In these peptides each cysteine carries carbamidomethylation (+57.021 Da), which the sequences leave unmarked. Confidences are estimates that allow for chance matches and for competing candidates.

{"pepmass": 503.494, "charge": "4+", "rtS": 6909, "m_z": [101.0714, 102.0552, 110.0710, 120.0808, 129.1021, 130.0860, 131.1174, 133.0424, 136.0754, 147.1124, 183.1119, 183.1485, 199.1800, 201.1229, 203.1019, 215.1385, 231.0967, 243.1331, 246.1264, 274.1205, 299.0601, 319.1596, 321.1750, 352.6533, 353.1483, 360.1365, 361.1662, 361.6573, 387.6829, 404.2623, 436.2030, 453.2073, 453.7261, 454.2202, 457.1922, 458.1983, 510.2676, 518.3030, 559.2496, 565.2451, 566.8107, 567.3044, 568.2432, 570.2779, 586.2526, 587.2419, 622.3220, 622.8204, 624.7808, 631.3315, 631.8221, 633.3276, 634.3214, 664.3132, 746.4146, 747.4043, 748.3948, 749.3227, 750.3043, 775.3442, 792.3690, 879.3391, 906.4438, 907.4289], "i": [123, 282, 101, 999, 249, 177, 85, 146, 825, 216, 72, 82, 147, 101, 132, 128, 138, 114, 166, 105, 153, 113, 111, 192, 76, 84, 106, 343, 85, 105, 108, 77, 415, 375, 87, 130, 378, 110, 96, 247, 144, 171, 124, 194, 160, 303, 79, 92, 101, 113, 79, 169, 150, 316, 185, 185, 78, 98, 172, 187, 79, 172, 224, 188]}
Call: ADRDQ(deam)YELLCLDNTRK
Certainty: very strong, 99%
Other possibilities: none
Modifications: deamidation on Q5 | Chemical formula: C83H135N25O31S | Monoisotopic mass: 2009.9477 Da | Intensity explained: 41% | Backbone bonds with an ion: 11 of 15 | Observed mass: 2009.947 Da | Order taken from the database: A1-D4, T14-R15
Identified fragments:
m/z 102.0552: imm E
m/z 129.1021: y1-H2O
m/z 130.0860: y1-NH3
m/z 133.0424: imm C(cam)
m/z 136.0754: imm Y
m/z 147.1124: y1
m/z 404.2623: y3
m/z 453.7261: y7(2+)
m/z 458.1983: b4
m/z 510.2676: y8(2+)
m/z 518.3030: y4
m/z 559.2496: a5
m/z 566.8107: y9(2+)
m/z 587.2419: b5
m/z 622.3220: y10-H2O(2+)
m/z 622.8204: y10-NH3(2+)
m/z 631.3315: y10(2+)
m/z 633.3276: y5
m/z 746.4146: y6
m/z 750.3043: b6
m/z 879.3391: b7
m/z 906.4438: y7

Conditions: In terms of species, the sample is from Homo sapiens. Enzymatic digestion was performed using trypsin. Precursor fragmentation: HCD.